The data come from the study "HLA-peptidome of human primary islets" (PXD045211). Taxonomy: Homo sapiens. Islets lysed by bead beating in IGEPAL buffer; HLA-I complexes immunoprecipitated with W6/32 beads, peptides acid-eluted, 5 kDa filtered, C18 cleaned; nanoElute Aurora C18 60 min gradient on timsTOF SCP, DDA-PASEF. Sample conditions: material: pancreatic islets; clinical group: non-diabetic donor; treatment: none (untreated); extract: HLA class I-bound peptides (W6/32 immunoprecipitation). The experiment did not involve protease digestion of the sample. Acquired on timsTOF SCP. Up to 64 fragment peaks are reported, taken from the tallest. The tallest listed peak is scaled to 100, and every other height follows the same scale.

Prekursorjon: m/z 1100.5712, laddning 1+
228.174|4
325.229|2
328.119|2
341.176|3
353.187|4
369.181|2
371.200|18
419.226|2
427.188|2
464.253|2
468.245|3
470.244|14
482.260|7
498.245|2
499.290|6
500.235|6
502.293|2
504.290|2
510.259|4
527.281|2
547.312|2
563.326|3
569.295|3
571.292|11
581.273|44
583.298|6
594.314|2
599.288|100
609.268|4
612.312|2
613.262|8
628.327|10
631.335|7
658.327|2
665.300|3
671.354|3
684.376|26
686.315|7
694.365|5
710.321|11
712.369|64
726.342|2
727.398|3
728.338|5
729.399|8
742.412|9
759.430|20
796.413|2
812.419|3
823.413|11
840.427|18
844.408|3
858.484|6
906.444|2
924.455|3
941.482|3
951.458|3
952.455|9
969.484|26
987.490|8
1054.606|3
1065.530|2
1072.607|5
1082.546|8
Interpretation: (-17.03)-QMVKELQEI - confident
Mods: cyclisation to pyroglutamate on the N-terminus
Formula: C48H81N11O16S
Calculated monoisotopic mass: 1099.5583 Da
Bond coverage: 7 of 8
From protein: NF-kappa-B inhibitor alpha (NFKBIA, P25963)
Position in protein: 44-52
Measured neutral mass: 1099.564 Da
Residues the ladder does not order: Q1-M2
Fragment assignments: 502.29 y4, 631.34 y5, 759.43 y6, 858.48 y7, 470.24 b4, 599.29 b5, 712.37 b6, 840.43 b7, 969.48 b8, 371.20 y3-H2O, 742.41 y6-NH3, 581.27 b5-H2O, 694.37 b6-H2O, 823.41 b7-NH3, 951.46 b8-H2O, 952.46 b8-NH3, 571.29 a5, 684.38 a6, 941.48 a8, 1082.55 precursor-H2O, 228.17 internal VK, 499.29 internal KELQ, 500.24 internal ELQE